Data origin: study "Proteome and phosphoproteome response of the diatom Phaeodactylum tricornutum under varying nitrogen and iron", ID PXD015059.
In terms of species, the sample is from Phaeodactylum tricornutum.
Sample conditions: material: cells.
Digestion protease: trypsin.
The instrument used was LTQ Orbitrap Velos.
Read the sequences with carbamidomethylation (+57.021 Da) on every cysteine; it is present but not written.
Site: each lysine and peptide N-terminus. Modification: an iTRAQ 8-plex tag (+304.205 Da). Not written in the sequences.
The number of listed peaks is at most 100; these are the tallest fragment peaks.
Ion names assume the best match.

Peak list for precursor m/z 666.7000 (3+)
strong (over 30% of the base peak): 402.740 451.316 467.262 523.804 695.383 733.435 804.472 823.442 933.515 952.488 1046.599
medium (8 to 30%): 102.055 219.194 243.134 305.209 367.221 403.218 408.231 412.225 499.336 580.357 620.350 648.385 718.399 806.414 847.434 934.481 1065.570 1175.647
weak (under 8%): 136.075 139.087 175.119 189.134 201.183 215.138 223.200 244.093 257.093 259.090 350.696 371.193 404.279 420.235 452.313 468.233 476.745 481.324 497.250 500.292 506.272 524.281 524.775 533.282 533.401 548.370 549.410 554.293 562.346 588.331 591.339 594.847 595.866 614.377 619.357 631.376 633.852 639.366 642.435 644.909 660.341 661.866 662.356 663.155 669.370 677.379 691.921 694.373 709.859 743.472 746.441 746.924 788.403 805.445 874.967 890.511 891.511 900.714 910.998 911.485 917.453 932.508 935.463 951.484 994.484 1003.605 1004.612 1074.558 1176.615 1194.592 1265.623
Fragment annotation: 102.055 -> Imm-E, 215.138 -> internal EL-CO, 243.134 -> internal EL, 244.093 -> internal QD, 305.209 -> whole tag, 371.193 -> internal LEQ, 403.218 -> y4-H2O^2+, 412.225 -> y4^2+, 420.235 -> b1, 451.316 -> y1, 468.233 -> y5-NH3^2+, 476.745 -> y5^2+, 524.281 -> y6-H2O^2+, 524.775 -> y6-NH3^2+, 533.282 -> y6^2+, 562.346 -> y2-H2O, 580.357 -> y2, 620.350 -> b3, 677.379 -> y3-H2O, 695.383 -> y3, 733.435 -> b4, 804.472 -> b5, 806.414 -> y4-NH3, 823.442 -> y4, 933.515 -> b6, 934.481 -> y5-H2O, 935.463 -> y5-NH3, 952.488 -> y5, 1046.599 -> b7, 1065.570 -> y6, 1175.647 -> b8
Peptide: DSLLAELEQDEK (99%)
Mods: only the fixed ones
Chemical formula: C72[13C]14H144N20[15N]2O31
Calculated mass: 1997.0778 Da
Precursor error: +0.2 ppm
Explained intensity: 57%
Cleavages seen: 10 of 11
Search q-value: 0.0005
Protein: Uncharacterized protein (PTTT1_LOCUS48595, A0A8J9SI88)
Position in protein: 77-88
Organism: Phaeodactylum tricornutum
Precursor neutral mass: 1997.078 Da
Residues the ladder does not order: S2-L3